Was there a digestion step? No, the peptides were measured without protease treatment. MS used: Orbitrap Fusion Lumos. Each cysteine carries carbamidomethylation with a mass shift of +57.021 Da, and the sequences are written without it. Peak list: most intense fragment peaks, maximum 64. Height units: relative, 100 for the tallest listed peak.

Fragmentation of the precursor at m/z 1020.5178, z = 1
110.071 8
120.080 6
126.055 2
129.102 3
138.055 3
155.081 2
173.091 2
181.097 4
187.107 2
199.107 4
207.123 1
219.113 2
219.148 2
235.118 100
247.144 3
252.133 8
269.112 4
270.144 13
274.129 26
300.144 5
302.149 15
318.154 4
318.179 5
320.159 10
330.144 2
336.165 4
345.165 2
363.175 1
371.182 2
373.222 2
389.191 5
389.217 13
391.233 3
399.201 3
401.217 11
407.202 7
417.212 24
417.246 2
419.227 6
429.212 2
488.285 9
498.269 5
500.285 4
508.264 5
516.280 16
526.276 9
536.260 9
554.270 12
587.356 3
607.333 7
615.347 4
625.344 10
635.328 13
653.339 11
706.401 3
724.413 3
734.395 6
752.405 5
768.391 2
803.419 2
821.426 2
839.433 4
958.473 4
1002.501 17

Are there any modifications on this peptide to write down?
None.

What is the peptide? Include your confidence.
1. HPTAFVVSY (confidence 99%)

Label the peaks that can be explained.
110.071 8 [immonium H]
120.080 6 [immonium F]
126.055 2 [unknown]
129.102 3 [unknown]
138.055 3 [unknown]
155.081 2 [int TA-H2O]
173.091 2 [int TA]
181.097 4 [int PT-H2O]
187.107 2 [int VS]
199.107 4 [int PT]
207.123 1 [a2]
219.113 2 [int AF]
219.148 2 [int FV-CO]
235.118 100 [b2]
247.144 3 [int FV]
252.133 8 [int PTA-H2O]
269.112 4 [y2]
270.144 13 [int PTA]
274.129 26 [unknown]
300.144 5 [unknown]
302.149 15 [int TAF-H2O]
318.154 4 [unknown]
318.179 5 [int AFV]
320.159 10 [int TAF]
330.144 2 [unknown]
336.165 4 [b3]
345.165 2 [unknown]
363.175 1 [unknown]
371.182 2 [unknown]
373.222 2 [unknown]
389.191 5 [b4-H2O]
389.217 13 [unknown]
391.233 3 [unknown]
399.201 3 [unknown]
401.217 11 [unknown]
407.202 7 [b4]
417.212 24 [int PTAF]
417.246 2 [int AFVV]
419.227 6 [int TAFV]
429.212 2 [unknown]
488.285 9 [unknown]
498.269 5 [unknown]
500.285 4 [unknown]
508.264 5 [unknown]
516.280 16 [int PTAFV]
526.276 9 [a5]
536.260 9 [b5-H2O]
554.270 12 [b5]
587.356 3 [unknown]
607.333 7 [unknown]
615.347 4 [int PTAFVV]
625.344 10 [a6]
635.328 13 [b6-H2O]
653.339 11 [b6]
706.401 3 [unknown]
724.413 3 [a7]
734.395 6 [b7-H2O]
752.405 5 [b7]
768.391 2 [y7-H2O]
803.419 2 [unknown]
821.426 2 [b8-H2O]
839.433 4 [b8]
958.473 4 [unknown]
1002.501 17 [parent-H2O]

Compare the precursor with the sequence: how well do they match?
The calculated value is m/z 1020.5149, and the resulting error is +2.8 ppm.